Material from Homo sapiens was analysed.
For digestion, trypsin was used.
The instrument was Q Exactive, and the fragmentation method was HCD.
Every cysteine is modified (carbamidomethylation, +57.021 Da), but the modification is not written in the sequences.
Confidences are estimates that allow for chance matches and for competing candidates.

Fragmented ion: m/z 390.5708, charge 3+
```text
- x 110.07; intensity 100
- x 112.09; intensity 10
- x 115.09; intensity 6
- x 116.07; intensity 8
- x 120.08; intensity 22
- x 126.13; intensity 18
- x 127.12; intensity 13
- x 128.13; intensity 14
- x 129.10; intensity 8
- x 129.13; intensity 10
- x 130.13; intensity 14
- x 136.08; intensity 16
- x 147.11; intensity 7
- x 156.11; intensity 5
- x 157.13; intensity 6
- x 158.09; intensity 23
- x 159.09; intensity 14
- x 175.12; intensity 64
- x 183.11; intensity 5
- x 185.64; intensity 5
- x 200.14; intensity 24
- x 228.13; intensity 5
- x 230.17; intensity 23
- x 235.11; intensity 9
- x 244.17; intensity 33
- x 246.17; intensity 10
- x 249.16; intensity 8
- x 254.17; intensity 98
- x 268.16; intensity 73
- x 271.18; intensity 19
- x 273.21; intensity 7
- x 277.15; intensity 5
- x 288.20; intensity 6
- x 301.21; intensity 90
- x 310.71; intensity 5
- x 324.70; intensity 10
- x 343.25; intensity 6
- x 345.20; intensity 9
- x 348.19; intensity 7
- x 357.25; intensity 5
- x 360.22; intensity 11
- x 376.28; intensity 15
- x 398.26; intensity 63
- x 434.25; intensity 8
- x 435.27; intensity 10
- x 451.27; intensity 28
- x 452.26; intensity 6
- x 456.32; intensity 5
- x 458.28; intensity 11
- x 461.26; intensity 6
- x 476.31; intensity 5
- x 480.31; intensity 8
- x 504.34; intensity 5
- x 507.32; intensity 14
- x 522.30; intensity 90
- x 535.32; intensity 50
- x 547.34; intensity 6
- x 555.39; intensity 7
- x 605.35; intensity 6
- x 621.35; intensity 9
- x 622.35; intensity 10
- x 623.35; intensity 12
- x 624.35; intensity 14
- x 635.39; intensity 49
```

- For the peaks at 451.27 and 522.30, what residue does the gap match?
  The observed gap, 71.03, agrees with the residue mass of alanine (A), 71.04.

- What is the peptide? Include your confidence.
  RQHLLAYLR [0.90]

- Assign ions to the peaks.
  m/z 175.12: y1
m/z 288.20: y2
m/z 451.27: y3
m/z 522.30: y4
m/z 635.39: y5
m/z 324.70: b5++
m/z 360.22: b6++
m/z 158.09: y1-NH3
m/z 271.18: y2-NH3
m/z 235.11: internal-AY
m/z 249.16: internal-YL-CO
m/z 277.15: internal-YL
m/z 348.19: internal-LAY
m/z 110.07: imm. H
m/z 112.09: imm. R-NH3
m/z 136.08: imm. Y

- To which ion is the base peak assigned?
  m/z 110.07 is identified as imm. H, representing the immonium ion of histidine.

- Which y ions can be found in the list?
  y1, y2, y3, y4 and y5.

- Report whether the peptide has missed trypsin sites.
  No cut occurred after R1, so the count is 1.

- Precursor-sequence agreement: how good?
  From the calculated m/z, 390.5682, an error of +6.5 ppm follows.